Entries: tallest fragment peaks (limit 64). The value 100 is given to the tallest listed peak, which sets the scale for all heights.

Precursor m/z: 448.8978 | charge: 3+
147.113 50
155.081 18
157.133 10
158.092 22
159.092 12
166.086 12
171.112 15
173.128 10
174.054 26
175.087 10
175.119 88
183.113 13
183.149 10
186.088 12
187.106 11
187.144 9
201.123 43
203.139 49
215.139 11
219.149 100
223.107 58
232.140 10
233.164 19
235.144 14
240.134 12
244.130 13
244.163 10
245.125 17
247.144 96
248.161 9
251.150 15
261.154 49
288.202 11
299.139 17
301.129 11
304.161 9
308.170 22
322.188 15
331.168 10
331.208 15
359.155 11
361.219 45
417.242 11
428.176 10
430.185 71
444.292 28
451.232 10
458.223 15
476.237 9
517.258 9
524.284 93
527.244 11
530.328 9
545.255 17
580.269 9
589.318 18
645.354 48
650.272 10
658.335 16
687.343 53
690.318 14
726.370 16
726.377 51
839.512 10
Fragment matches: y1 175.119 | y3 361.219 | y4 524.284 | y5 687.343 | b2 244.130 | b3 359.155 | b4 458.223 | b5 545.255 | b6 658.335 | y1-17 158.092 | y2-17 245.125 | b5-18 527.244 | a5 517.258
Proposed peptide: KDDVSIYYVSR
Probability correct: 99%
Modifications: none
Formula: C60H93N15O20
Mass error: -0.4 ppm
Explained intensity: 26%
Bonds covered: 8 of 10
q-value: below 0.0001
From protein: Long-chain fatty acid transport protein 2 (SLC27A2, O14975)
Species: Homo sapiens
Precursor neutral mass: 1343.672 Da

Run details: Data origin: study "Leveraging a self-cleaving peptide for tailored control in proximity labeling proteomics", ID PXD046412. Sample origin: Homo sapiens. Experimental condition: material: cells; extract: streptavidin pull-down of biotinylated proteins. Peptides were generated by digestion with trypsin. Spectrometer: Q Exactive HF. Where isotope peaks gave a fragment's charge, it was converted to its singly charged m/z.